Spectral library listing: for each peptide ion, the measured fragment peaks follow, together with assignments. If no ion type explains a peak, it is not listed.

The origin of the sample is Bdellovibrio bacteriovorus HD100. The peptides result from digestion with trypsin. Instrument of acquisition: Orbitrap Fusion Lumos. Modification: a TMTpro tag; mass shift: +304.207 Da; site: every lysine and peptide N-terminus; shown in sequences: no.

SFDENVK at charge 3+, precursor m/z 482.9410
120.081 = 11 (imm. F)
245.076 = 4 (int(DE))
305.214 = 15 (whole tag)
364.250 = 3 (a1+)
392.246 = 28 (b1+)
451.319 = 100 (y1+)
511.319 = 6 (a2+)
521.304 = 5 (b2-H2O+)
539.314 = 22 (b2+)
550.386 = 10 (y2+)
636.330 = 1 (b3-H2O+)
647.405 = 7 (y3-NH3+)
654.341 = 48 (b3+)
664.432 = 4 (y3+)
755.389 = 5 (a4+)
776.444 = 2 (y4-NH3+)
783.383 = 33 (b4+)
869.431 = 5 (a5+)
879.417 = 1 (b5-H2O+)
880.401 = 2 (b5-NH3+)
891.476 = 1 (y5-NH3+)
897.425 = 22 (b5+)
Confidence: 99%

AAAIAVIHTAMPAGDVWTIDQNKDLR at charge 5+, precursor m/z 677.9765
159.092 = 24 (imm. W)
288.203 = 44 (y2+)
341.145 = 21 (int(PAGD))
518.325 = 11 (b3+)
526.332 = 24 (b8++)
539.320 = 23 (y6++)
567.850 = 25 (b9-H2O++)
576.855 = 45 (b9++)
596.833 = 33 (y7++)
603.369 = 64 (b10-H2O++)
612.373 = 80 (b10++)
653.376 = 64 (y8++)
702.447 = 17 (b5+)
703.897 = 100 (y9++)
787.928 = 16 (y10-H2O++)
790.445 = 15 (b14++)
796.935 = 75 (y10++)
801.515 = 12 (b6+)
846.477 = 12 (y11++)
847.961 = 65 (b15++)
897.499 = 22 (b16++)
914.596 = 26 (b7+)
Confidence: 99%

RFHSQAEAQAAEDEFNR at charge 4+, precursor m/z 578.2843
175.119 = 9 (y1+)
200.103 = 4 (int(QA))
245.076 = 4 (int(ED))
272.135 = 4 (y2-NH3+)
289.162 = 6 (y2+)
320.850 = 5 (b5+++)
344.528 = 5 (b6+++)
373.225 = 3 (b3++)
387.542 = 11 (b7+++)
411.221 = 7 (b8+++)
419.204 = 3 (y3-NH3+)
436.230 = 18 (y3+)
453.908 = 3 (b9+++)
471.765 = 3 (b5-H2O++)
477.588 = 4 (b10+++)
480.770 = 19 (b5++)
516.288 = 28 (b6++)
565.273 = 22 (y4+)
572.297 = 7 (b7-NH3++)
580.810 = 100 (b7++)
616.328 = 60 (b8++)
680.297 = 25 (y5+)
680.359 = 63 (b9++)
707.361 = 7 (b10-NH3++)
715.875 = 20 (b10++)
751.397 = 4 (b11++)
791.332 = 8 (y6-H2O+)
809.341 = 31 (y6+)
880.378 = 18 (y7+)
951.419 = 12 (y8+)
1062.453 = 2 (y9-NH3+)
1160.620 = 2 (b7+)
1231.650 = 2 (b8+)
Confidence: 99%

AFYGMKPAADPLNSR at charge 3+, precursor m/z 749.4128
262.150 = 1 (y2+)
305.215 = 4 (whole tag)
325.188 = 1 (int(PLN))
348.257 = 2 (a1+)
355.162 = 1 (int(PAAD))
359.168 = 2 (y3-NH3+)
376.251 = 7 (b1+)
495.325 = 1 (a2+)
523.320 = 4 (b2+)
568.316 = 2 (y5-H2O+)
569.303 = 4 (y5-NH3+)
586.330 = 100 (y5+)
653.877 = 15 (b6++)
686.384 = 4 (b3+)
686.897 = 2 (y10++)
743.404 = 4 (b4+)
773.439 = 1 (b9++)
780.925 = 2 (y12++)
830.953 = 21 (b10++)
862.461 = 1 (y13++)
874.445 = 5 (b5+)
935.991 = 1 (y14++)
940.484 = 14 (y9+)
1560.859 = 2 (y12+)
Confidence: 99%

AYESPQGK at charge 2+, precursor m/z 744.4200
376.252 = 50 (b1+)
508.342 = 38 (y2+)
668.353 = 41 (b3+)
727.392 = 21 (a4+)
733.449 = 100 (y4+)
735.418 = 17 (precursor-H2O++)
755.383 = 43 (b4+)
820.485 = 56 (y5+)
1112.589 = 27 (y7+)
Confidence: 98%

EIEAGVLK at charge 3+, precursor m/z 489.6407
305.214 = 15 (whole tag)
434.256 = 34 (b1+)
451.319 = 92 (y1+)
547.339 = 33 (b2+)
564.405 = 70 (y2+)
676.383 = 51 (b3+)
747.423 = 12 (b4+)
776.446 = 13 (a5+)
786.423 = 6 (b5-H2O+)
804.440 = 100 (b5+)
903.509 = 18 (b6+)
Confidence: 99%